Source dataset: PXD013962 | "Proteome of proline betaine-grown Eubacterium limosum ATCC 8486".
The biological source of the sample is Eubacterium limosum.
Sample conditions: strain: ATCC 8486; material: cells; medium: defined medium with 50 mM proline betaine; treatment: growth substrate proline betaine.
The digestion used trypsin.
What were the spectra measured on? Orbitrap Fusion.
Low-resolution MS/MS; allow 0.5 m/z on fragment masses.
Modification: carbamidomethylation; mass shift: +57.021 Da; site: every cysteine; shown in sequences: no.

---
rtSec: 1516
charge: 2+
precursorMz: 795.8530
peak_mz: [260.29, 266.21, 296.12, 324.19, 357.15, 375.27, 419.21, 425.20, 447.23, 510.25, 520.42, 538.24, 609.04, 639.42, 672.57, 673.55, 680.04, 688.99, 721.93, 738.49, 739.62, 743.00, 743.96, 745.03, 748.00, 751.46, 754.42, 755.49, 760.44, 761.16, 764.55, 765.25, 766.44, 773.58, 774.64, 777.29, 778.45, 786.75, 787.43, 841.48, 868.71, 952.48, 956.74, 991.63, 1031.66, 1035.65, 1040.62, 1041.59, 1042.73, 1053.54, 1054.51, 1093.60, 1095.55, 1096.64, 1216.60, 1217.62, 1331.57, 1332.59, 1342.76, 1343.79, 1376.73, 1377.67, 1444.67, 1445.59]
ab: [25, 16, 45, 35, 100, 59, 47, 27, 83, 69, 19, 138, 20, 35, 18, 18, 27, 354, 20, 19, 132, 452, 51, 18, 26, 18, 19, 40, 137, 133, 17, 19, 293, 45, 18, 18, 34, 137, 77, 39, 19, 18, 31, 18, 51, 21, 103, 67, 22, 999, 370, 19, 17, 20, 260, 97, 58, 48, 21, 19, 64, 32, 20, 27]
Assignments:
260.29: y(2)+
357.15: b(3)-H2O+
510.25: a(4)+
538.24: b(4)+
639.42: y(5)+
688.99: y(11)++
739.62: y(12)++
786.75: precursor-H2O++
841.48: y(7)+
952.48: b(8)+
1053.54: y(9)+
1054.51: y(9)+ isotope
1216.60: y(10)+
1217.62: y(10)+ isotope
1331.57: b(11)+
1332.59: b(11)+ isotope
1376.73: y(11)+
1377.67: y(11)+ isotope
1444.67: b(12)+
Sequences that fit:
1. ITCYPDSDTYDLK (0.99)
Chemical formula: C69H103N15O26S
Monoisotopic mass: 1589.6919 Da
Precursor error: -0.3 ppm
Intensity explained: 56%
From protein: DUF5067 domain-containing protein (B2M23_15485, A0AAC9QWE8)
Species: Eubacterium limosum
Neutral mass: 1589.691 Da